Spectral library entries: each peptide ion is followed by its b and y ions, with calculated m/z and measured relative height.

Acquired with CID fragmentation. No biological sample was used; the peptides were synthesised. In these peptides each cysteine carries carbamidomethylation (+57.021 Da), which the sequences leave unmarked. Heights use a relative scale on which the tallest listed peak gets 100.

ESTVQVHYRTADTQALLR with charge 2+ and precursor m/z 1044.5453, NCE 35
mass 401.287 relInt 0.93 label y3
mass 417.198 relInt 0.07 label b4
mass 472.324 relInt 0.72 label y4
mass 545.257 relInt 0.55 label b5
mass 600.383 relInt 2.11 label y5
mass 601.302 relInt 0.49 label b10++
mass 644.325 relInt 1.19 label b6
mass 654.357 relInt 0.52 label y11++
mass 694.334 relInt 1.15 label b12++
mass 701.430 relInt 100.00 label y6
mass 722.886 relInt 2.76 label y12++
mass 772.421 relInt 1.18 label y13++
mass 781.384 relInt 1.99 label b7
mass 808.887 relInt 1.69 label b14++
mass 816.457 relInt 3.85 label y7
mass 836.450 relInt 2.78 label y14++
mass 844.405 relInt 4.78 label b15++
mass 885.984 relInt 2.86 label y15++
mass 887.495 relInt 4.86 label y8
mass 900.947 relInt 4.15 label b16++
mass 936.508 relInt 3.12 label y16++
mass 944.447 relInt 2.56 label b8
mass 957.489 relInt 4.75 label b17++
mass 988.542 relInt 5.62 label y9
mass 1100.548 relInt 2.91 label b9
mass 1144.643 relInt 0.63 label y10
mass 1201.596 relInt 0.70 label b10
mass 1272.633 relInt 2.48 label b11
mass 1307.707 relInt 1.18 label y11
mass 1387.660 relInt 87.94 label b12
mass 1444.766 relInt 0.40 label y12
mass 1488.708 relInt 0.95 label b13
mass 1616.766 relInt 1.61 label b14
mass 1671.893 relInt 0.43 label y14
mass 1687.803 relInt 0.73 label b15
mass 1800.887 relInt 0.50 label b16
mass 1913.972 relInt 4.05 label b17

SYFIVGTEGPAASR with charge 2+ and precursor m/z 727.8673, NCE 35
mass 251.103 relInt 5.11 label b2
mass 262.151 relInt 7.59 label y2
mass 333.188 relInt 4.47 label y3
mass 344.175 relInt 1.79 label y7++
mass 398.171 relInt 30.69 label b3
mass 404.225 relInt 1.25 label y4
mass 423.209 relInt 4.03 label y9++
mass 501.278 relInt 38.06 label y5
mass 511.255 relInt 31.86 label b4
mass 529.285 relInt 6.13 label y11++
mass 558.299 relInt 64.11 label y6
mass 602.820 relInt 9.99 label y12++
mass 610.324 relInt 59.42 label b5
mass 667.345 relInt 15.21 label b6
mass 684.351 relInt 23.96 label y13++
mass 687.342 relInt 30.66 label y7
mass 768.393 relInt 12.93 label b7
mass 788.390 relInt 19.56 label y8
mass 845.411 relInt 100.00 label y9
mass 897.435 relInt 33.06 label b8
mass 944.480 relInt 49.34 label y10
mass 954.457 relInt 23.85 label b9
mass 1051.510 relInt 2.53 label b10
mass 1057.564 relInt 18.42 label y11
mass 1122.547 relInt 7.14 label b11
mass 1193.584 relInt 21.90 label b12
mass 1204.632 relInt 3.63 label y12
mass 1280.616 relInt 9.99 label b13
mass 1367.695 relInt 1.82 label y13

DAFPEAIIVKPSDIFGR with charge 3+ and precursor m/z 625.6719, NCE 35
mass 187.071 relInt 1.06 label b2
mass 190.108 relInt 0.11 label y3++
mass 304.164 relInt 0.03 label y5++
mass 334.140 relInt 8.54 label b3
mass 396.206 relInt 0.87 label y7++
mass 431.193 relInt 0.12 label b4
mass 460.253 relInt 2.55 label y8++
mass 492.293 relInt 0.19 label y4
mass 509.788 relInt 0.97 label y9++
mass 560.235 relInt 0.07 label b5
mass 566.330 relInt 3.59 label y10++
mass 591.332 relInt 0.43 label b11++
mass 607.320 relInt 1.15 label y5
mass 631.272 relInt 0.07 label b6
mass 634.848 relInt 0.01 label b12++
mass 658.390 relInt 0.64 label y12++
mass 692.361 relInt 0.01 label b13++
mass 694.352 relInt 0.23 label y6
mass 722.912 relInt 1.24 label y13++
mass 744.356 relInt 1.09 label b7
mass 771.438 relInt 100.00 label y14++
mass 791.405 relInt 1.98 label y7
mass 844.972 relInt 17.44 label y15++
mass 857.440 relInt 0.17 label b8
mass 880.491 relInt 0.02 label y16++
mass 956.509 relInt 1.00 label b9
mass 1018.568 relInt 0.12 label y9
mass 1084.604 relInt 0.14 label b10

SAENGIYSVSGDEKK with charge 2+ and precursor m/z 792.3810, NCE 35
mass 275.208 relInt 3.77 label y2
mass 288.119 relInt 3.45 label b3
mass 402.162 relInt 7.38 label b4
mass 404.250 relInt 14.64 label y3
mass 425.219 relInt 2.88 label y8++
mass 459.183 relInt 5.03 label b5
mass 506.751 relInt 2.28 label y9++
mass 519.277 relInt 11.00 label y4
mass 563.293 relInt 3.41 label y10++
mass 572.267 relInt 11.22 label b6
mass 576.299 relInt 14.92 label y5
mass 591.804 relInt 8.44 label y11++
mass 648.825 relInt 25.95 label y12++
mass 663.331 relInt 41.87 label y6
mass 713.346 relInt 24.12 label y13++
mass 719.328 relInt 10.13 label b14++
mass 735.331 relInt 39.28 label b7
mass 762.399 relInt 29.93 label y7
mass 822.363 relInt 2.68 label b8
mass 849.431 relInt 62.89 label y8
mass 921.431 relInt 6.85 label b9
mass 1008.463 relInt 1.88 label b10
mass 1012.495 relInt 100.00 label y9
mass 1065.485 relInt 3.66 label b11
mass 1125.579 relInt 14.31 label y10
mass 1180.512 relInt 5.76 label b12
mass 1182.600 relInt 18.14 label y11
mass 1296.643 relInt 9.20 label y12
mass 1309.554 relInt 5.45 label b13
mass 1425.686 relInt 2.15 label y13
mass 1437.649 relInt 7.74 label b14
mass 1496.723 relInt 0.21 label y14

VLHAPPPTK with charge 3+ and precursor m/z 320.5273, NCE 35
mass 147.113 relInt 3.62 label y1
mass 173.110 relInt 0.36 label y3++
mass 175.613 relInt 0.56 label b3++
mass 211.132 relInt 6.51 label b4++
mass 213.160 relInt 2.47 label b2
mass 221.637 relInt 3.48 label y4++
mass 248.160 relInt 3.97 label y2
mass 259.658 relInt 34.57 label b5++
mass 270.163 relInt 21.46 label y5++
mass 305.682 relInt 6.43 label y6++
mass 308.184 relInt 48.07 label b6++
mass 345.213 relInt 96.29 label y3
mass 350.219 relInt 12.24 label b3
mass 356.711 relInt 3.02 label b7++
mass 374.211 relInt 14.47 label y7++
mass 407.235 relInt 4.84 label b8++
mass 421.256 relInt 15.50 label b4
mass 430.753 relInt 100.00 label y8++
mass 442.266 relInt 23.60 label y4
mass 518.309 relInt 27.81 label b5
mass 539.319 relInt 9.16 label y5
mass 610.356 relInt 1.89 label y6
mass 615.361 relInt 0.67 label b6

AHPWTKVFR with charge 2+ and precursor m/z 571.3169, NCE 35
mass 175.119 relInt 1.58 label y1
mass 209.103 relInt 28.39 label b2
mass 246.621 relInt 0.18 label b4++
mass 275.179 relInt 0.20 label y4++
mass 297.145 relInt 0.56 label b5++
mass 306.156 relInt 0.87 label b3
mass 322.187 relInt 0.56 label y2
mass 361.193 relInt 0.32 label b6++
mass 421.256 relInt 1.66 label y3
mass 467.269 relInt 45.00 label y7++
mass 484.261 relInt 0.76 label b8++
mass 492.235 relInt 1.41 label b4
mass 535.798 relInt 5.26 label y8++
mass 549.351 relInt 13.28 label y4
mass 593.283 relInt 1.17 label b5
mass 650.398 relInt 2.87 label y5
mass 721.378 relInt 1.21 label b6
mass 820.446 relInt 0.38 label b7
mass 836.478 relInt 1.70 label y6
mass 933.531 relInt 100.00 label y7
mass 967.515 relInt 1.17 label b8

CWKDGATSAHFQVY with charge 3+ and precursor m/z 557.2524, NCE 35
mass 182.081 relInt 7.89 label y1
mass 281.150 relInt 2.39 label y2
mass 295.623 relInt 0.01 label b4++
mass 347.117 relInt 0.24 label b2
mass 347.171 relInt 0.24 label y5++
mass 359.652 relInt 0.07 label b6++
mass 409.208 relInt 0.25 label y3
mass 410.176 relInt 0.32 label b7++
mass 426.206 relInt 0.23 label y7++
mass 453.692 relInt 0.19 label b8++
mass 475.212 relInt 0.09 label b3
mass 476.730 relInt 0.45 label y8++
mass 489.211 relInt 0.05 label b9++
mass 512.248 relInt 0.05 label y9++
mass 540.759 relInt 0.21 label y10++
mass 590.239 relInt 0.08 label b4
mass 598.273 relInt 0.03 label y11++
mass 631.275 relInt 0.64 label b11++
mass 647.261 relInt 0.03 label b5
mass 662.320 relInt 0.06 label y12++
mass 693.336 relInt 0.13 label y5
mass 695.304 relInt 20.53 label b12++
mass 718.298 relInt 0.23 label b6
mass 744.838 relInt 100.00 label b13++
mass 755.360 relInt 0.06 label y13++
mass 764.373 relInt 0.27 label y6
mass 819.345 relInt 0.08 label b7
mass 851.405 relInt 0.31 label y7
mass 906.377 relInt 0.04 label b8
mass 952.452 relInt 0.09 label y8
mass 977.415 relInt 0.10 label b9
mass 1080.511 relInt 0.03 label y10
mass 1114.474 relInt 0.09 label b10